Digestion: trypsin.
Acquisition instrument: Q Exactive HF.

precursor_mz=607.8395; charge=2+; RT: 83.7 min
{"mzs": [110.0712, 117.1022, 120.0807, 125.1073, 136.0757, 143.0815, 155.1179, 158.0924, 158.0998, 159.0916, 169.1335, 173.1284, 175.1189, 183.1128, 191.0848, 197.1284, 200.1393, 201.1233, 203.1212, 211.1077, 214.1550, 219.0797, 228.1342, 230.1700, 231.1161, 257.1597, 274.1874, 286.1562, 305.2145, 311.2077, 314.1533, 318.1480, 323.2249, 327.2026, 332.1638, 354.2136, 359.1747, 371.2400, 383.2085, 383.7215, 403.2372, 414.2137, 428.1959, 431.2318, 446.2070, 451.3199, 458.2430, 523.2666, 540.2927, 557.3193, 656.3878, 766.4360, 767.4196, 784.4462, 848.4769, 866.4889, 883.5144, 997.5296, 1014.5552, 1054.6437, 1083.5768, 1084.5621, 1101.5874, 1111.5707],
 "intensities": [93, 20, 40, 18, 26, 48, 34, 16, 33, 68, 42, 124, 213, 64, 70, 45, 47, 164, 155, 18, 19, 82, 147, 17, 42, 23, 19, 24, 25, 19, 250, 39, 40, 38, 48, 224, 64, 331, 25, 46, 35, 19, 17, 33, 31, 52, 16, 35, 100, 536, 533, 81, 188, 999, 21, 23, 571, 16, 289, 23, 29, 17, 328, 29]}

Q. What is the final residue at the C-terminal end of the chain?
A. Arginine [R].

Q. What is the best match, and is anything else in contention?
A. LSMVQVWPVR
Probability: 99%

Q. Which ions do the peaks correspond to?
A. y(1) +R (175.1189) | y(2) +V (274.1874) | y(3) +P (371.2400) | y(4) +W (557.3193) | y(5) +V (656.3878) | y(6) +Q (784.4462) | y(7) +V (883.5144) | y(8) +M (1014.5552) | y(9) +S (1101.5874) | b(2) +LS (201.1233) | b(3) +M (332.1638) | b(4) +V (431.2318) | y(1)-NH3 (158.0924) | y(2)-NH3 (257.1597) | y(3)-NH3 (354.2136) | y(4)-NH3 (540.2927) | y(6)-NH3 (767.4196) | y(7)-NH3 (866.4889) | y(8)-NH3 (997.5296) | y(9)-H2O (1083.5768) | y(9)-NH3 (1084.5621) | b(2)-H2O (183.1128) | b(3)-H2O (314.1533) | a(2) (173.1284) | a(4) (403.2372) | int. PV-CO (169.1335) | int. SM-CO (191.0848) | int. PV (197.1284) | int. VQ-CO (200.1393) | int. MV-CO (203.1212) | int. SM (219.0797) | int. VQ (228.1342) | int. MV (231.1161) | int. VW (286.1562) | int. SMV (318.1480) | int. VQV (327.2026) | int. MVQ (359.1747) | int. VWP (383.2085) | int. QVW (414.2137) | int. SMVQ (446.2070) | int. MVQV (458.2430) | immonium W (159.0916)

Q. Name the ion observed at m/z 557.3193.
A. m/z 557.3193, ion y(4), the last 4 residues (WPVR), charge 1+.